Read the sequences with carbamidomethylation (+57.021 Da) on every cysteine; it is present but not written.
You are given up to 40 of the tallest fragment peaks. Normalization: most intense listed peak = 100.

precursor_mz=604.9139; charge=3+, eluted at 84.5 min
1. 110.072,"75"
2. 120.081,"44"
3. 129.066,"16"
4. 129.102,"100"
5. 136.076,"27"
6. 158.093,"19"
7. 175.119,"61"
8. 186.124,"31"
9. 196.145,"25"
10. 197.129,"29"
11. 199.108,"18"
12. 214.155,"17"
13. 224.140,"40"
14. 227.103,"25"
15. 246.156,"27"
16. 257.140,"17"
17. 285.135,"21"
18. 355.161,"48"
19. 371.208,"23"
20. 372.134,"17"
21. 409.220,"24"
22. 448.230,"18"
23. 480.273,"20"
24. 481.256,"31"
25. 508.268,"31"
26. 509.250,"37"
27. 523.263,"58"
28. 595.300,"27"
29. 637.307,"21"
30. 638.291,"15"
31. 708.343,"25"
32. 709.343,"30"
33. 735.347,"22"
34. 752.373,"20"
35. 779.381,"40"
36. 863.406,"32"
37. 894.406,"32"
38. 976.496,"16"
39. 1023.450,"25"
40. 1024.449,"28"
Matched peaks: 120.081 immonium F, 158.093 y1-NH3, 175.119 y1, 372.134 b3, 448.230 y3, 595.300 y4, 709.343 y5
Top hit: CPNPTCENMNFSWR (confidence 0.90)
Modified residues: only the fixed ones
Elemental formula: C75H109N23O24S3
Error: +1.1 ppm
Intensity explained: 18%
Cleavages seen: 5 of 13
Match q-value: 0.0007
Precursor neutral mass: 1811.720 Da
Order not fixed by the main ion series: C1-N3, P4-M9, S12-W13

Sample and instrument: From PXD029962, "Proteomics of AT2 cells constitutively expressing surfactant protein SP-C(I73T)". The sample originates from Mus musculus. Cleaved with trypsin. Peptides were fragmented with HCD and the spectra were recorded on Q Exactive HF.